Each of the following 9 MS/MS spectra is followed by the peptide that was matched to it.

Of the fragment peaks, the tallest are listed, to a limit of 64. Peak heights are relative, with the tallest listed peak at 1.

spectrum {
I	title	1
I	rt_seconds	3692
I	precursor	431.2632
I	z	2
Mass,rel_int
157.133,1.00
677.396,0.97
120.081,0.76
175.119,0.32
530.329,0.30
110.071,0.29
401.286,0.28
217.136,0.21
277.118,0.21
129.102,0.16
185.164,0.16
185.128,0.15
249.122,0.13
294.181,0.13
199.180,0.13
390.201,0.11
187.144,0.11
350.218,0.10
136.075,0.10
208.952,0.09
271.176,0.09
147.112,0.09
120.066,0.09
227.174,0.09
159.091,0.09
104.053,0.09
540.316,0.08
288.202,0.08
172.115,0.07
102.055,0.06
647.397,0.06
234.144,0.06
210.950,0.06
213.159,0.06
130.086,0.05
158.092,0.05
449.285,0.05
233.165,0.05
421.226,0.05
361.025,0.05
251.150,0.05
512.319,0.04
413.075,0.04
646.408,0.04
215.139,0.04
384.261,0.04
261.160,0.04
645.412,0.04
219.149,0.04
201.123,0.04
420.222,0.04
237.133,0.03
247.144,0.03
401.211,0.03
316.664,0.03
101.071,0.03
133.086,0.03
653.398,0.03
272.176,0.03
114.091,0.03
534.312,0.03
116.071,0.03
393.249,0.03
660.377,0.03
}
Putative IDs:
#1 AIFELIR | 98%
Peak assignments:
ion	m/z
Imm-E	102.055
Imm-F	120.081
a2	157.133
y1-NH3	158.092
y1	175.119
b2	185.128
LI-CO internal	199.180
LI internal	227.174
IF-CO internal	233.165
FE-CO internal	249.122
IF internal	261.160
y2-NH3	271.176
FE internal	277.118
y2	288.202
y3-NH3	384.261
IFE internal	390.201
y3	401.286
y4-H2O	512.319
y4	530.329
y5	677.396

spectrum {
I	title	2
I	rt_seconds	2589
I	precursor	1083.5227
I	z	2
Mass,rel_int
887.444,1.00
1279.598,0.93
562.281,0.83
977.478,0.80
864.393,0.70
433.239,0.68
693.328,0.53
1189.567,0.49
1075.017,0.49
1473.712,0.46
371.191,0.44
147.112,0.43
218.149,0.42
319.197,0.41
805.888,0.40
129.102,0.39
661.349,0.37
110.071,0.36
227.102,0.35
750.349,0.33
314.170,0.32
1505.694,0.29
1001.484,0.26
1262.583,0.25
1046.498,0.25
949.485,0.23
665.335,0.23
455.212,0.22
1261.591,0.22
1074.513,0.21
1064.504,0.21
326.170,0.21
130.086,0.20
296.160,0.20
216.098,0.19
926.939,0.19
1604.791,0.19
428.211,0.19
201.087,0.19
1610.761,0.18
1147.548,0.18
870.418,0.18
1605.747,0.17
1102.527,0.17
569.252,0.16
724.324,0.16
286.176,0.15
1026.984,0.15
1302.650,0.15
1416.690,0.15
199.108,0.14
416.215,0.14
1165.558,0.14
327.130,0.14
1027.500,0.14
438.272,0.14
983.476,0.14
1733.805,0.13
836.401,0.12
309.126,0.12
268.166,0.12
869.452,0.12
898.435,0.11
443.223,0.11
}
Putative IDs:
#1 [Acetyl]-ASLGGQHGNISTNPEVENTAK | 99%
Peak assignments:
ion	m/z
Imm-H	110.071
y1-H2O	129.102
y1-NH3	130.086
y1	147.112
PE-CO internal	199.108
b2	201.087
TN internal	216.098
y2	218.149
PE internal	227.102
a3	286.176
b3-H2O	296.160
b3	314.170
y3	319.197
PEV internal	326.170
b4	371.191
y4-NH3	416.215
b5	428.211
y4	433.239
PEVE internal	455.212
y5	562.281
PEVEN internal	569.252
y6	661.349
a7	665.335
b7	693.328
b8	750.349
y15++	805.888
a9	836.401
b9	864.393
y8-NH3	870.418
y8	887.444
y17++	898.435
y18++	926.939
a10	949.485
b10	977.478
y19++	983.476
y9	1001.484
b11-H2O	1046.498
b11	1064.504
p-H2O++	1074.513
p-NH3++	1075.017
y10	1102.527
b12-H2O	1147.548
b12	1165.558
y11	1189.567
b13-H2O	1261.591
b13	1279.598
y12	1302.650
y13	1416.690
y14	1473.712
b15	1505.694
y15	1610.761
b17	1733.805

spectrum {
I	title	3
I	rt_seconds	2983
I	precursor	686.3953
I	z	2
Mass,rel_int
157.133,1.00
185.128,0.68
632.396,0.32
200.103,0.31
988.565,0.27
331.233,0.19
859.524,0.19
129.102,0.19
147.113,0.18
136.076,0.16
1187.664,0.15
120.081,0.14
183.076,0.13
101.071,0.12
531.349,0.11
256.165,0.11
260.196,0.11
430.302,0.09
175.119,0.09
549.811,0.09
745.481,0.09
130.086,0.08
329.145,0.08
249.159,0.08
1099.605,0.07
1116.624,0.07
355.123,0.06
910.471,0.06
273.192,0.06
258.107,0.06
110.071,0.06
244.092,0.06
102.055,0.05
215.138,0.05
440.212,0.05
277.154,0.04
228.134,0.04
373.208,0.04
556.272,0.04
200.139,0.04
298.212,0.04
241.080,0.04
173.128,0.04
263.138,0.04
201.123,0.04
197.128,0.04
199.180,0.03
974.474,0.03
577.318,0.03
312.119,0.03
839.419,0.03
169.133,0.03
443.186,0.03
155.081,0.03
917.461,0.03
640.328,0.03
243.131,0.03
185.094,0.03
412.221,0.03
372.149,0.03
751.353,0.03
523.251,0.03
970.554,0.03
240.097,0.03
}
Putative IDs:
#1 AIAQENITTVALK | 99%
Peak assignments:
ion	m/z
Imm-Q	101.071
Imm-E	102.055
y1-H2O	129.102
y1-NH3	130.086
y1	147.113
a2	157.133
TV-CO internal	173.128
b2	185.128
IT-H2O internal	197.128
AQ internal	200.103
NI-CO internal	200.139
TV internal	201.123
IT internal	215.138
NI internal	228.134
QE-H2O internal	240.097
EN internal	244.092
b3	256.165
QE internal	258.107
y2	260.196
AQE internal	329.145
y3	331.233
QEN internal	372.149
TTVA internal	373.208
y4	430.302
AQEN internal	443.186
y5	531.349
y10-H2O++	549.811
y6	632.396
y7	745.481
y8	859.524
y9-H2O	970.554
y9	988.565
y10-NH3	1099.605
y10	1116.624
y11	1187.664

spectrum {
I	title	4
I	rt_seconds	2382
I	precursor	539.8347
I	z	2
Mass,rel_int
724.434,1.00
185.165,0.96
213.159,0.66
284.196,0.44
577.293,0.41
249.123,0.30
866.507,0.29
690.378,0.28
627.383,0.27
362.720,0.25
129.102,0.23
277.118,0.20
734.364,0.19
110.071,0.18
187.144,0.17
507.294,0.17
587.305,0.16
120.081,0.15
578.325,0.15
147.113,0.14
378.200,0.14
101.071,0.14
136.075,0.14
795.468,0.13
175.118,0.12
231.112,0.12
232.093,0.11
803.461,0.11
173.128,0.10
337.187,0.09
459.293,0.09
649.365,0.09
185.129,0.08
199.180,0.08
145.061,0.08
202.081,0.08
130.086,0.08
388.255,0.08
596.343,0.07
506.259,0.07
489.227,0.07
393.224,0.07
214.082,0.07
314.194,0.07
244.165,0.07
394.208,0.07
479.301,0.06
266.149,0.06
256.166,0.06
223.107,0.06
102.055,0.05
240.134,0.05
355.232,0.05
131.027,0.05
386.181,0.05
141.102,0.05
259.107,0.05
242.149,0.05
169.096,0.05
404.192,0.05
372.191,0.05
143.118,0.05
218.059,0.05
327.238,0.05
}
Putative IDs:
#1 VIAAPPAAGIAK | 99%
Peak assignments:
ion	m/z
y1-H2O	129.102
y1-NH3	130.086
AP-CO internal	141.102
y1	147.113
AP internal	169.096
IA internal	185.129
a2	185.165
b2	213.159
AAP internal	240.134
AGI internal	242.149
IAA internal	256.166
APP internal	266.149
b3	284.196
y7++	314.194
a4	327.238
AAPP internal	337.187
b4	355.232
y8++	362.720
y4	388.255
PPAAG internal	394.208
y5	459.293
PPAAGI internal	507.294
y7	627.383
y8	724.434
y9	795.468
y10	866.507

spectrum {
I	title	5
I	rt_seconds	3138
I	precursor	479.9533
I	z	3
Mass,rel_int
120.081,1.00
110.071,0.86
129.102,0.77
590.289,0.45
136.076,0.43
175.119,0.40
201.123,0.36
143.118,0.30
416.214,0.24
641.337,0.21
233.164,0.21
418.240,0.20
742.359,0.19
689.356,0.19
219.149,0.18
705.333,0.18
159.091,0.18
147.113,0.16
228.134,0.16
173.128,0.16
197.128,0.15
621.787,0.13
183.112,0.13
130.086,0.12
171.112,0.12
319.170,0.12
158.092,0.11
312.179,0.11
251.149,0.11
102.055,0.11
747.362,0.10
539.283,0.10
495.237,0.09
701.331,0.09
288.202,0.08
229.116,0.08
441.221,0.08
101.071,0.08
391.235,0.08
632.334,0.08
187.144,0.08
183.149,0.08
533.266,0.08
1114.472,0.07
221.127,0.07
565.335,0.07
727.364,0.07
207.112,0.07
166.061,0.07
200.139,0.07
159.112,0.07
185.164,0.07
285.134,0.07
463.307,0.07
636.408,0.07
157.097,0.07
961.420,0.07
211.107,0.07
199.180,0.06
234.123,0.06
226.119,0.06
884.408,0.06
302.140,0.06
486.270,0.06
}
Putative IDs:
#1 VKPPLTIVGDVSGR | 99%
Peak assignments:
ion	m/z
y1-NH3	158.092
y1	175.119
y3	319.170
y4	418.240
y5	533.266
y6	590.289
b6	636.408
y7	689.356

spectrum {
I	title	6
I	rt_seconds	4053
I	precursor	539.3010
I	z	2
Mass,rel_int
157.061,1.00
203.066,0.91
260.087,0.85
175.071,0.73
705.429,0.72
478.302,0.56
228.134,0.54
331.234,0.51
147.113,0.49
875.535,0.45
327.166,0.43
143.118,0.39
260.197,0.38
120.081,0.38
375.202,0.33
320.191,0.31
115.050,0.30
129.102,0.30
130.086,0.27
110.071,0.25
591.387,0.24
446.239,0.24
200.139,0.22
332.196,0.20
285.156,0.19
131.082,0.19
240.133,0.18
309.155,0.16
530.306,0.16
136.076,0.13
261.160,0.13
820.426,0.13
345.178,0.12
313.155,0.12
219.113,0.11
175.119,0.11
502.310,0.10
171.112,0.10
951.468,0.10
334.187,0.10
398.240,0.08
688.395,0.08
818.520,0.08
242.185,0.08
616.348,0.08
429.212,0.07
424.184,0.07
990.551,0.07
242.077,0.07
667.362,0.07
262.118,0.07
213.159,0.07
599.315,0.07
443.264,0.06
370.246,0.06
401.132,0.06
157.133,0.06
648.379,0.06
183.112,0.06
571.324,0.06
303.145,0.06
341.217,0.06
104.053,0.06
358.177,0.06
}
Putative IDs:
#1 SDGLNLFALK | 99%
Peak assignments:
ion	m/z
Imm-F	120.081
y1-H2O	129.102
y1-NH3	130.086
GL-CO internal	143.118
y1	147.113
GL internal	171.112
a2	175.071
LN-CO internal	200.139
b2	203.066
FA internal	219.113
LN internal	228.134
b3-H2O	242.077
y2-H2O	242.185
b3	260.087
y2	260.197
LF internal	261.160
GLN internal	285.156
y3	331.234
LFA internal	332.196
LNL internal	341.217
NLF internal	375.202
GLNL internal	398.240
NLFA internal	446.239
y4	478.302
y5	591.387
y6	705.429
y7	818.520
y8	875.535

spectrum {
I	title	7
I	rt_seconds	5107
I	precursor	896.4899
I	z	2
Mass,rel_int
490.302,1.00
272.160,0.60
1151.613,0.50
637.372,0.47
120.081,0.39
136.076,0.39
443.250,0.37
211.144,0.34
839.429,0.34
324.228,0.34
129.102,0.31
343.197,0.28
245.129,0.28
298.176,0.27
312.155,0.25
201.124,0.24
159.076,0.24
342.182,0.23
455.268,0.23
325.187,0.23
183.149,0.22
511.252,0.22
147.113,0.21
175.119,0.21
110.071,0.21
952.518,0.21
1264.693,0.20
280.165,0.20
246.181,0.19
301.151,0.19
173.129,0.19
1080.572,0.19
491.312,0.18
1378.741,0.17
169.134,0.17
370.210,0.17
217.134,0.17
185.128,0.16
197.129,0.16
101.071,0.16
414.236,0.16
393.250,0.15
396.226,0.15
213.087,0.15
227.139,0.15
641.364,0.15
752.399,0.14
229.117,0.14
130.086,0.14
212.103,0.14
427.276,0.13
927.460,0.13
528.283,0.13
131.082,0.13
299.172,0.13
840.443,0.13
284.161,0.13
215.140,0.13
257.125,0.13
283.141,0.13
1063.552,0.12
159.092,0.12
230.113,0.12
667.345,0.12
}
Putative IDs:
#1 SALAANLAQLSDFPFVK | 99%
Peak assignments:
ion	m/z
Imm-Q	101.071
Imm-F	120.081
y1-H2O	129.102
y1-NH3	130.086
a2	131.082
y1	147.113
b2	159.076
LS-CO internal	173.129
AL internal	185.128
LS internal	201.124
FP-CO internal	217.134
FP internal	245.129
y2	246.181
AAN internal	257.125
b3	272.160
ANL internal	299.172
b4-H2O	325.187
b4	343.197
LAAN internal	370.210
y3	393.250
b5-H2O	396.226
b5	414.236
y4	490.302
b6-NH3	511.252
b6	528.283
y5	637.372
b7	641.364
y6	752.399
y7	839.429
y8	952.518
y9-NH3	1063.552
y9	1080.572
y10	1151.613
y11	1264.693
y12	1378.741

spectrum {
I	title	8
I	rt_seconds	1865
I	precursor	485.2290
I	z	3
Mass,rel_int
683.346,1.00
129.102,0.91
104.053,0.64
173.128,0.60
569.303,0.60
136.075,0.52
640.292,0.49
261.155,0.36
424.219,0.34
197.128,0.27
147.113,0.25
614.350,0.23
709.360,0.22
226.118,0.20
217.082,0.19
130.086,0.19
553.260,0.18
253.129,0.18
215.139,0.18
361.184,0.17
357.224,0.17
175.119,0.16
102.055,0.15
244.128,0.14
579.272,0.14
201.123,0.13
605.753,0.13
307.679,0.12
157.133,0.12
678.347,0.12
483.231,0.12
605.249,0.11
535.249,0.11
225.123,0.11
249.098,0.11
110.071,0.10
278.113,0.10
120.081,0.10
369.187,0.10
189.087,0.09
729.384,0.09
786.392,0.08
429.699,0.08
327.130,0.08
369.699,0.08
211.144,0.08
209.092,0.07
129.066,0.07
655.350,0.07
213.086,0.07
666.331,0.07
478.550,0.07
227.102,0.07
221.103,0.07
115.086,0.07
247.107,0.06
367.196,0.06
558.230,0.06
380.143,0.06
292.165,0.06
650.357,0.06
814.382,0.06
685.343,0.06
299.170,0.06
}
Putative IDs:
#1 SIRPDNMSEYNK | 99%
Peak assignments:
ion	m/z
Imm-E	102.055
Imm-M	104.053
y1-H2O	129.102
y1-NH3	130.086
Imm-Y	136.075
y1	147.113
a2	173.128
SE-CO internal	189.087
b2	201.123
PD internal	213.086
SE internal	217.082
y2-NH3	244.128
y2	261.155
YN internal	278.113
PDN internal	327.130
b3	357.224
RPD internal	369.187
SEY internal	380.143
y3	424.219
RPDN internal	483.231
y4-H2O	535.249
y4	553.260
b5	569.303
y5	640.292
a6	655.350
b6	683.346
a7	786.392
b7	814.382

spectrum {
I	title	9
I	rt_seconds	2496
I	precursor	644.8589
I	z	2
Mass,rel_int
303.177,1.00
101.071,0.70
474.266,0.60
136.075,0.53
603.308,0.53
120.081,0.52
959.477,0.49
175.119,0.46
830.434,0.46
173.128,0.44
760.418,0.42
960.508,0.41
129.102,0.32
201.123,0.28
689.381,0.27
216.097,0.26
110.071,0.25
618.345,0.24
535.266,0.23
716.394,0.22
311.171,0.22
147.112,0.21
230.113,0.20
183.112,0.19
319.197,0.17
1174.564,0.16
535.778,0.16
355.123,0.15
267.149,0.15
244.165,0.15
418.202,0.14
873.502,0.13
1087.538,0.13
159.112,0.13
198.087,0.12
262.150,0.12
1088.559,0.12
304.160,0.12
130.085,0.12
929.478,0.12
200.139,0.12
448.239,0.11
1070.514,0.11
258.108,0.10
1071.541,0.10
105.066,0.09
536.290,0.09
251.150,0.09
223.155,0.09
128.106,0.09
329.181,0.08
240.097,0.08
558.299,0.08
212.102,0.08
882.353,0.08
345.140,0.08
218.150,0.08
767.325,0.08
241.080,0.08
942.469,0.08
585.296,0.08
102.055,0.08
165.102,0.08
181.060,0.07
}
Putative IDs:
#1 VTQSLAAGLETAK | 99%
Peak assignments:
ion	m/z
Imm-Q	101.071
Imm-E	102.055
y1-H2O	129.102
y1-NH3	130.085
y1	147.112
a2	173.128
b2-H2O	183.112
y2-H2O	200.139
b2	201.123
y2	218.150
b3-H2O	311.171
y3	319.197
b3	329.181
y4	448.239
y11-NH3++	536.290
y6	618.345
y7	689.381
y8	760.418
y9	873.502

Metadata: The sample originates from Drosophila melanogaster. Digestion: trypsin. Instrument used: Q Exactive. Fragmentation used: HCD.